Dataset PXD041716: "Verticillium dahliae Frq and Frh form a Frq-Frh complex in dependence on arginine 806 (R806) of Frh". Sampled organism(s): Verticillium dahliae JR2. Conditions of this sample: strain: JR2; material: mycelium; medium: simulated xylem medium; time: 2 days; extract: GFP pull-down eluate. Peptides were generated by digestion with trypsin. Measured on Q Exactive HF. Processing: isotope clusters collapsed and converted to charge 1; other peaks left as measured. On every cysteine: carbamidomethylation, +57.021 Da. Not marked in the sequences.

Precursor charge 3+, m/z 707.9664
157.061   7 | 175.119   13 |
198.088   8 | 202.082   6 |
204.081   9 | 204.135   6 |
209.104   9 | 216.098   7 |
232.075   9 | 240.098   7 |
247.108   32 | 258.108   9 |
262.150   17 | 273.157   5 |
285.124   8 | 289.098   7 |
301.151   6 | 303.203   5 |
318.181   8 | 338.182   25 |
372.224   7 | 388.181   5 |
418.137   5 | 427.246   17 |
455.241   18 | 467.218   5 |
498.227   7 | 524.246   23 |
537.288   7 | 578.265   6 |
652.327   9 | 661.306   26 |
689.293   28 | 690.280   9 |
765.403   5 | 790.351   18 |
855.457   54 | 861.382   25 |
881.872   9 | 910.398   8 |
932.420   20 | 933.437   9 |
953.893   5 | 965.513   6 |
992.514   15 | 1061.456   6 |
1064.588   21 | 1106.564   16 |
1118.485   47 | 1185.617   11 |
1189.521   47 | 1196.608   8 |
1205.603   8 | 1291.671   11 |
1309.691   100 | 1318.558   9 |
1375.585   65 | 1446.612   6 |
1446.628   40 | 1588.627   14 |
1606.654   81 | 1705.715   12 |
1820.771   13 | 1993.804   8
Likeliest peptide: GASSGGVCAGEAGEAAEHGEYR
How sure: very strong
Mods: only the fixed ones
Theoretical neutral mass: 2120.8818 Da
Precursor error: -2.1 ppm
Explained intensity: 55%
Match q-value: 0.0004
Matched peaks: y15 = 1606.65, y13 = 1375.59, y10 = 1118.49, y11 = 1189.52, y14 = 1446.63, y5 = 661.31, y2 = 338.18, y7 = 861.38, y4 = 524.25, y8 = 932.42, y6 = 790.35, y15-H2O = 1588.63, y1 = 175.12, y16 = 1705.72, y17 2+ = 881.87, internal-CA = 232.08, internal-CA-CO = 204.08, y12 = 1318.56, internal-AGE = 258.11, y18 2+ = 910.40, b3-H2O = 198.09, y20 = 1993.80, b4-H2O = 285.12, b7-H2O = 498.23, internal-CAG = 289.10, b3 = 216.10, internal-AGE-H2O = 240.10, y9 = 1061.46, internal-SGG = 202.08, internal-SGGV = 301.15, internal-CAGE = 418.14, y19 2+ = 953.89, y3 = 467.22